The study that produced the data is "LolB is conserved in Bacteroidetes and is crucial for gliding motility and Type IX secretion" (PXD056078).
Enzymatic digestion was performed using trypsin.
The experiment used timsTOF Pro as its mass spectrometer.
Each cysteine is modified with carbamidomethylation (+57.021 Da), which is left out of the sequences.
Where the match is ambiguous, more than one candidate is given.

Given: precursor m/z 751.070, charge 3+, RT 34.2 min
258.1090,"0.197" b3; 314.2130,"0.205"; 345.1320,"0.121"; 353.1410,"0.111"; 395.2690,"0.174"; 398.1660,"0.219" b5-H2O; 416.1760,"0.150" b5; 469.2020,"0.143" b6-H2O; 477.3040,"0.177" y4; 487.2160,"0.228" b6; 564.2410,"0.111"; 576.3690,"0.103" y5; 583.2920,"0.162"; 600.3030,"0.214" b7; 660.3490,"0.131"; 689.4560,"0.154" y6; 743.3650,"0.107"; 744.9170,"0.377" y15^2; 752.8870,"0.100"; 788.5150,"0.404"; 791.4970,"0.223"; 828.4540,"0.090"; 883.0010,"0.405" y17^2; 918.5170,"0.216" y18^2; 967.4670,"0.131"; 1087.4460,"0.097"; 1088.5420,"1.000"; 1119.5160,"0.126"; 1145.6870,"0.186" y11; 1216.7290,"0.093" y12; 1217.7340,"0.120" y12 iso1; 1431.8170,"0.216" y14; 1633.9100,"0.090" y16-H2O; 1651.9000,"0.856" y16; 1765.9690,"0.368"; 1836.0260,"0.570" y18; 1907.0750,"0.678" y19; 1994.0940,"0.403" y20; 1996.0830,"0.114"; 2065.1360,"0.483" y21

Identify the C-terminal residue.
K, that is, lysine.

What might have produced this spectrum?
DAASAAIYGSQASNGVVLVTTKK (prob. 99%)